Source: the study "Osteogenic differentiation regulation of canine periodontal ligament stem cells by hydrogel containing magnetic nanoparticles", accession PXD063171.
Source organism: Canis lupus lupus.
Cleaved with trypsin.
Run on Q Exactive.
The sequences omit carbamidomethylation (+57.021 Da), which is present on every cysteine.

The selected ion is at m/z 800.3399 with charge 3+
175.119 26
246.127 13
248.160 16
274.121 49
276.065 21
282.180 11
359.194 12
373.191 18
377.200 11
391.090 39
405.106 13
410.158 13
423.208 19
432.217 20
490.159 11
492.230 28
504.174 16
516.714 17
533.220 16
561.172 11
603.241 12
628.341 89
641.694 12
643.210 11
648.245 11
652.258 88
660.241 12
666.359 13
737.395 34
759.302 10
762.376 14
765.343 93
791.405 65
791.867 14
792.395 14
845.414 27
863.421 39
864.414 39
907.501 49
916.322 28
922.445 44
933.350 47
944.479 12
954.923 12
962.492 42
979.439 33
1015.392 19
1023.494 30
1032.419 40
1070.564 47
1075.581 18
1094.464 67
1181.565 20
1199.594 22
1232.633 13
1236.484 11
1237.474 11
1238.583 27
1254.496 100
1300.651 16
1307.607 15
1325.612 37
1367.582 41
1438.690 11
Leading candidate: ICVCDNGNVLCDDVICDETK (very strong)
Mods: only the fixed ones
Calculated monoisotopic mass: 2397.9909 Da
Mass error: +2.9 ppm
Bonds covered: 15 of 19
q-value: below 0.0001
Stretches of unproven order: I1-C2, N6-N8, T19-K20
Ions assigned:
175.119 26 unknown
246.127 13 a2
248.160 16 y2
274.121 49 b2
276.065 21 internal-CD
282.180 11 unknown
359.194 12 y3-H2O
373.191 18 b3
377.200 11 y3
391.090 39 internal-CDD
405.106 13 internal-CDE
410.158 13 unknown
423.208 19 unknown
432.217 20 unknown
490.159 11 internal-CDDV
492.230 28 y4
504.174 16 internal-LCDD
516.714 17 unknown
533.220 16 b4
561.172 11 unknown
603.241 12 unknown
628.341 89 unknown
641.694 12 unknown
643.210 11 unknown
648.245 11 b5
652.258 88 y5
660.241 12 unknown
666.359 13 unknown
737.395 34 unknown
759.302 10 unknown
762.376 14 unknown
765.343 93 y6
791.405 65 unknown
791.867 14 unknown
792.395 14 unknown
845.414 27 unknown
863.421 39 unknown
864.414 39 y7
907.501 49 unknown
916.322 28 b8-NH3
922.445 44 unknown
933.350 47 b8
944.479 12 unknown
954.923 12 unknown
962.492 42 unknown
979.439 33 y8
1015.392 19 b9-NH3
1023.494 30 unknown
1032.419 40 b9
1070.564 47 unknown
1075.581 18 unknown
1094.464 67 y9
1181.565 20 unknown
1199.594 22 unknown
1232.633 13 unknown
1236.484 11 y10-H2O
1237.474 11 y10-NH3
1238.583 27 unknown
1254.496 100 y10
1300.651 16 unknown
1307.607 15 unknown
1325.612 37 unknown
1367.582 41 y11
1438.690 11 unknown